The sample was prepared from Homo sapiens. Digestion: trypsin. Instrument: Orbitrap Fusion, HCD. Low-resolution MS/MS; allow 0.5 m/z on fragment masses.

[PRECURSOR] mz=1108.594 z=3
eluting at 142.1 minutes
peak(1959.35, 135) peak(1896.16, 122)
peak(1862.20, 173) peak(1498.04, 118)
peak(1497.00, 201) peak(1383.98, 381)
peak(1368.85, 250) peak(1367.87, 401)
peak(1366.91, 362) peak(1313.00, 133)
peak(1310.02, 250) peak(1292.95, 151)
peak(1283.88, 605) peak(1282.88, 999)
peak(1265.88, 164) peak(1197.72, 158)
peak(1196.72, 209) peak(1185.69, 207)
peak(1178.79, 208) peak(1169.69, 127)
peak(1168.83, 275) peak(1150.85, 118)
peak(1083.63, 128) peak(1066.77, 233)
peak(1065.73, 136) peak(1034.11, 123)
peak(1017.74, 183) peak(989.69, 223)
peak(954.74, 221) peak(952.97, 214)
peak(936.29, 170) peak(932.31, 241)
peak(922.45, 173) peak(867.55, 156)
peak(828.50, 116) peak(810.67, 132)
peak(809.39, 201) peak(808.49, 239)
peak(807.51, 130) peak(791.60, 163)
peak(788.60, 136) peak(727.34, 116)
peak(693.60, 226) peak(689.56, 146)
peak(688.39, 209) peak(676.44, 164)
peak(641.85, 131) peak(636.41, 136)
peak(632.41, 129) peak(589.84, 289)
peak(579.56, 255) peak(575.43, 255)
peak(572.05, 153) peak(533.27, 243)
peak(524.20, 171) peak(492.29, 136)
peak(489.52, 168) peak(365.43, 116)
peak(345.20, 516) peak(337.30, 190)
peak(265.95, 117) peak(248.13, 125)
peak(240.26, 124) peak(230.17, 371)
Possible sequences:
#1 [+229.1629]-N[+0.9840]FSGTASTSLLGPPPGLLTPPVATELSQNAR - near certain
Mods: a TMT 6/10/11-plex tag on the N-terminus and deamidation on N1; Monoisotopic mass: 3322.7612 Da; Share of listed intensity explained: 47%; Bonds covered: 15 of 30; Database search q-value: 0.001; Species: Homo sapiens; Neutral mass: 3322.760 Da; Order taken from the database: T5-A6, S7-S9, L11-G12, P13-L17, P21-V22, A23-E25, S27-R31
Fragment assignments: 575.43 -> y5; 688.39 -> y6 +L; 989.69 -> y9 +ATE; 1185.69 -> y11 +PV; 1282.88 -> y12 +P; 1383.98 -> y13 +T; 1497.00 -> y14 +L; 345.20 -> b1 +[+229.1629]-N[+0.9840]; 492.29 -> b2 +F; 579.56 -> b3 +S; 636.41 -> b4 +G; 808.49 -> b6 +TA; 1083.63 -> b9 +STS; 1196.72 -> b10 +L; 1366.91 -> b12 +LG; 1265.88 -> y12-17; 791.60 -> b6-17; 1065.73 -> b9-18; 1178.79 -> b10-18; 867.55 -> a7; 1310.02 -> b11 or b25-18^2; 1197.72 -> b10 M+1; 1283.88 -> y12 M+1; 1498.04 -> y14 M+1